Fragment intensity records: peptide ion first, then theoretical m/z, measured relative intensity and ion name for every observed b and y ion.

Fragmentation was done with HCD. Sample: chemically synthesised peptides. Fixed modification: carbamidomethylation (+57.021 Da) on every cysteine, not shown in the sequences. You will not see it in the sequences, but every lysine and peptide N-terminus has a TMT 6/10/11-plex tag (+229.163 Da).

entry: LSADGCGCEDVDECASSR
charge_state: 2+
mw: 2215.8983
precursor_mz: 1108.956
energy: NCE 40
mz: [175.119, 262.151, 343.254, 349.183, 420.220, 430.286, 501.323, 580.251, 616.350, 673.372, 709.293, 824.320, 833.402, 890.424, 923.389, 1038.416, 1050.455, 1167.458, 1179.497, 1294.524, 1327.489, 1384.510, 1393.593, 1508.620, 1544.541, 1601.562, 1637.662, 1716.589, 1787.627, 1874.659]
height: [27, 8, 45, 10, 10, 40, 17, 36, 75, 12, 100, 12, 17, 10, 53, 14, 8, 5, 7, 32, 3, 9, 4, 10, 3, 33, 2, 5, 2, 6]
ion: ["y1", "y2", "b1", "y3", "y4", "b2", "b3", "y5", "b4", "b5", "y6", "y7", "b6", "b7", "y8", "y9", "b8", "y10", "b9", "b10", "y11", "y12", "b11", "b12", "y13", "y14", "b13", "y15", "y16", "y17"]

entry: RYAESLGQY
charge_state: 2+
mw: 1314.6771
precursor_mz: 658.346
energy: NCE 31
mz: [182.081, 310.140, 367.161, 375.211, 386.271, 418.727, 475.269, 503.780, 567.809, 620.372, 749.414, 836.446, 949.530, 1006.552, 1134.610]
height: [14, 6, 4, 13, 7, 20, 18, 35, 100, 7, 15, 19, 24, 55, 15]
ion: ["y1", "y2", "y3", "b4^2+", "b1", "b5^2+", "b6^2+", "b7^2+", "b8^2+", "b3", "b4", "b5", "b6", "b7", "b8"]

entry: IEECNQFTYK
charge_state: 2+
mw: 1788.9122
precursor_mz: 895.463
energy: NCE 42
mz: [343.254, 376.276, 472.297, 539.339, 601.339, 640.387, 761.370, 787.455, 875.413, 915.514, 1003.472, 1029.557, 1150.540, 1189.587]
height: [100, 92, 100, 59, 63, 46, 28, 26, 36, 5, 29, 4, 9, 4]
ion: ["b1", "y1", "b2", "y2", "b3", "y3", "b4", "y4", "b5", "y5", "b6", "y6", "b7", "y7"]

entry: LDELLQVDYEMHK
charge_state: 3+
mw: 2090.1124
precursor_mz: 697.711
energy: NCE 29
mz: [257.171, 322.691, 343.254, 376.276, 387.212, 458.281, 468.744, 513.335, 526.258, 575.792, 587.324, 639.821, 644.375, 696.363, 700.408, 773.418, 813.492, 817.427, 858.429, 936.481, 941.551, 1040.619, 1051.508, 1150.576, 1155.646, 1278.635, 1318.709, 1447.752, 1578.792]
height: [44, 31, 10, 71, 11, 12, 53, 84, 17, 14, 30, 5, 54, 4, 100, 35, 81, 3, 7, 22, 66, 20, 41, 20, 66, 7, 6, 20, 8]
ion: ["y2^2+", "y3^2+", "b1", "y1", "y4^2+", "b2", "y5^2+", "y2", "y6^2+", "y7^2+", "b3", "y8^2+", "y3", "y9^2+", "b4", "y4", "b5", "y11^2+", "b12^2+", "y5", "b6", "b7", "y6", "y7", "b8", "y8", "b9", "b10", "b11"]

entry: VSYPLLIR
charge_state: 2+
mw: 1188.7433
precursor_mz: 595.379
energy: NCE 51
mz: [175.119, 288.203, 329.239, 401.287, 416.271, 514.371, 579.334, 611.424, 676.387, 774.487, 789.471, 861.519]
height: [100, 13, 27, 12, 60, 1, 68, 6, 9, 2, 6, 2]
ion: ["y1", "y2", "b1", "y3", "b2", "y4", "b3", "y5", "b4", "y6", "b5", "y7"]

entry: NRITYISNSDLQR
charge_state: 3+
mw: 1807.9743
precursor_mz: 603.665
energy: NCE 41
mz: [175.119, 250.661, 303.178, 344.213, 357.727, 416.262, 439.258, 495.800, 500.314, 531.289, 539.316, 618.321, 639.854, 697.367, 732.363, 753.909, 817.939, 819.396, 877.509, 932.480, 990.593, 1095.543, 1196.591, 1393.727]
height: [81, 20, 7, 6, 11, 82, 21, 15, 2, 7, 12, 15, 8, 100, 14, 4, 7, 57, 7, 16, 3, 9, 4, 4]
ion: ["y1", "b2^2+", "y2", "b1", "b4^2+", "y3", "b5^2+", "b6^2+", "b2", "y4", "b7^2+", "y5", "b9^2+", "b10^2+", "y6", "b11^2+", "b12^2+", "y7", "b5", "y8", "b6", "y9", "y10", "b10"]

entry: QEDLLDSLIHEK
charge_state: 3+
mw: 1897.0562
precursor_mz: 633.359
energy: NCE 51
mz: [321.692, 358.229, 376.276, 487.271, 505.318, 602.298, 642.377, 715.382, 755.461, 828.466, 943.493, 1030.525]
height: [8, 17, 32, 13, 36, 100, 13, 35, 2, 7, 22, 4]
ion: ["y3^2+", "b1", "y1", "b2", "y2", "b3", "y3", "b4", "y4", "b5", "b6", "b7"]

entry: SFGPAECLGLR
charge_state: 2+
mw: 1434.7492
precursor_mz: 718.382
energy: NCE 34
mz: [175.119, 288.203, 309.673, 317.202, 345.224, 409.713, 458.239, 458.309, 464.271, 521.292, 618.339, 689.382, 747.382, 818.419, 915.472, 972.493, 978.455, 1091.539, 1119.562, 1148.561, 1261.645]
height: [91, 7, 7, 100, 10, 20, 4, 12, 56, 55, 56, 33, 9, 68, 26, 46, 30, 12, 34, 23, 12]
ion: ["y1", "y2", "y5^2+", "b1", "y3", "y7^2+", "y8^2+", "y4", "b2", "b3", "y5", "b5", "y6", "y7", "y8", "y9", "b7", "b8", "y10", "b9", "b10"]

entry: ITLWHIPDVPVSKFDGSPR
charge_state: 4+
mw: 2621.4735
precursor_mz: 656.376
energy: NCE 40
mz: [175.119, 272.172, 343.254, 359.204, 416.225, 440.766, 444.302, 497.308, 518.293, 531.252, 557.386, 561.809, 611.343, 659.869, 678.321, 701.408, 709.404, 743.465, 766.917, 815.444, 871.986, 880.524, 993.608, 1035.578, 1122.610, 1221.679, 1318.732, 1532.827]
height: [16, 8, 15, 3, 69, 27, 28, 2, 2, 4, 94, 11, 5, 66, 5, 2, 48, 100, 9, 57, 3, 15, 1, 2, 8, 4, 21, 2]
ion: ["y1", "y2", "b1", "y3", "y4", "b5^2+", "b2", "b6^2+", "y7^2+", "y5", "b3", "y8^2+", "y9^2+", "y10^2+", "y6", "b10^2+", "y11^2+", "b4", "y12^2+", "y13^2+", "y14^2+", "b5", "b6", "y7", "y8", "y9", "y10", "y12"]

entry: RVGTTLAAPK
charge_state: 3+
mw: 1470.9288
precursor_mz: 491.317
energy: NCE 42
mz: [193.639, 237.168, 271.684, 272.686, 322.208, 372.732, 376.276, 386.271, 415.271, 429.274, 464.793, 465.795, 473.328, 500.311, 544.366, 615.403, 744.457, 829.534, 857.541, 928.578, 999.615]
height: [6, 52, 2, 1, 4, 30, 59, 5, 47, 33, 33, 3, 100, 8, 13, 10, 5, 6, 5, 6, 3]
ion: ["b1^2+", "y2^2+", "b3^2+", "y3^2+", "b4^2+", "b5^2+", "y1", "b1", "y6^2+", "b6^2+", "b7^2+", "y7^2+", "y2", "b8^2+", "y3", "y4", "b5", "y6", "b6", "b7", "b8"]